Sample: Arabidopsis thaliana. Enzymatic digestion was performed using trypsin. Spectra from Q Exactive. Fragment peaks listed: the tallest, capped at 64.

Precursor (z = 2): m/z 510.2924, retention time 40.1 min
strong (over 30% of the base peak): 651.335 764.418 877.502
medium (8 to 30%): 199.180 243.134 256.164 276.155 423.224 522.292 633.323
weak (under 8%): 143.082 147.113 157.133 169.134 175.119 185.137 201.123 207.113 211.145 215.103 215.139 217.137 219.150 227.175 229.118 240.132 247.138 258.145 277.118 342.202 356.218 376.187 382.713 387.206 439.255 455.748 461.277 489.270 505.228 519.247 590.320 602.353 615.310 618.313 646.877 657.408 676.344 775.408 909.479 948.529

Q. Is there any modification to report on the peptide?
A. No, there is none to report.

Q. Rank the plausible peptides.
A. AAILEVFEK (prob. 99%)

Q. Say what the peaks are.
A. y1 147.113, y2 276.155, y3 423.224, y4 522.292, y5 651.335, y6 764.418, y6++ 382.713, y7 877.502, y7++ 439.255, b2 143.082, b3 256.164, y2-H2O 258.145, y5-H2O 633.323, internal-IL-CO 199.180, internal-EV-CO 201.123, internal-LE-CO 215.139, internal-IL 227.175, internal-EV 229.118, internal-LE 243.134, internal-FE 277.118, internal-LEV 342.202, internal-ILE 356.218, internal-EVF 376.187, internal-LEVF 489.270, internal-EVFE 505.228

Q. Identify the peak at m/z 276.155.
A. The peak at m/z 276.155 is assigned to y2, which represents the last 2 residues (EK), charge 1+.

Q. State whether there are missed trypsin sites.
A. Missed cleavages: none.

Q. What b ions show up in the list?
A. b2 and b3.

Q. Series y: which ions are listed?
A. y1, y2, y3, y4, y5, y6 and y7.